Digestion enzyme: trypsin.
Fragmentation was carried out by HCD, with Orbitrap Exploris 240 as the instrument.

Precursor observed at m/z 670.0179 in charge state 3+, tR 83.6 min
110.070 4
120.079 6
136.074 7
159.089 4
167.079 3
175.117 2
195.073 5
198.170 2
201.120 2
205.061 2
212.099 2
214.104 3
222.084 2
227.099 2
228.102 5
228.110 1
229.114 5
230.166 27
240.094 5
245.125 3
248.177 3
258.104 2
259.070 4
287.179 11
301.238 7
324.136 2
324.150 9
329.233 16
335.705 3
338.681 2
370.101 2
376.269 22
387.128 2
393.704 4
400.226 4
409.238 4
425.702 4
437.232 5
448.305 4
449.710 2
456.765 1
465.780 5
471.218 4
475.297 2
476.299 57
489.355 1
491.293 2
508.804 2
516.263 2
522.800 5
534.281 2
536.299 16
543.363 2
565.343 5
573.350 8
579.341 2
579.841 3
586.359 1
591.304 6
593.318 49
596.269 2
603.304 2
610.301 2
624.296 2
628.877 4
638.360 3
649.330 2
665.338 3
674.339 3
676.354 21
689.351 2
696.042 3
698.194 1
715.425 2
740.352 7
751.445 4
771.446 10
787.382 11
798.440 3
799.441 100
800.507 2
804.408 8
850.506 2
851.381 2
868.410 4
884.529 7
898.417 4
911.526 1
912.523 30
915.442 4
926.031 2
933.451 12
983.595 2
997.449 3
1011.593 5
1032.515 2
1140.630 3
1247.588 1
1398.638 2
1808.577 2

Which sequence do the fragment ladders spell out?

The uncharged mass of the precursor at m/z 670.0179 (3+) is 2007.032 Da.

y series read C-terminus first; origin at water plus a proton (19.018):
y1 376.269: +357.251 = K(+229.16)
y2 536.299: +160.030 = C(+57.02)
y3 593.318: +57.019 = G
y4 740.352: +147.034 = M(+15.99)
y5 868.410: +128.058 = Q
y6 997.449: +129.039 = E
Beyond the last y ion, up to the whole peptide (MH+): 1010.59 = a gap, left open

Reading from the N-terminal end, the b series starts at a proton (1.007):
b1 329.233: +328.226 = V with the terminal +229.16
b2 476.299: +147.066 = F
b3 573.350: +97.051 = P
b5 799.441: +226.091 = a gap that fits E + P (order open)
b6 912.523: +113.082 = L/I
b7 1011.593: +99.070 = V
b8 1140.630: +129.037 = E

Putting the steps together: (+229.16)-VFP(226.091 Da)LVEQM(+15.99)GC(+57.02)K(+229.16). This is not a full sequence. Each L may be isoleucine.

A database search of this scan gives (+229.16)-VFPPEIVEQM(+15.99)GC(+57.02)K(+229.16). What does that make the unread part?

226.091: PE, 226.095 by calculation
The peptide's calculated mass is 2007.058 Da.

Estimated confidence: 99%
Labelled peaks:
b5+	799.441
b2+	476.299
y3+	593.318
b6+	912.523
intact tag	230.166
y1+	376.269
y4-CH4SO+	676.354
y2+	536.299
b1+	329.233
y6-CH4SO+	933.451
a5+	771.446
PPE internal	324.150
y5-CH4SO+	804.408
b3+	573.350
y4+	740.352
a1+	301.238
a6+	884.529
imm F	120.079
PPEI internal	437.232
b7+	1011.593
VE internal	229.114
EQ-H2O internal	240.094
FPPE internal	471.218
a2+	448.305
y5+	868.410
FP internal	245.125
b8+	1140.630
PPEIVE internal	665.338
y6+	997.449
y7-CH4SO+	1032.515
EQ internal	258.104
VE-CO internal	201.120
y5-NH3+	851.381
PE internal	227.099
a7+	983.595
M(+15.99)G internal	205.061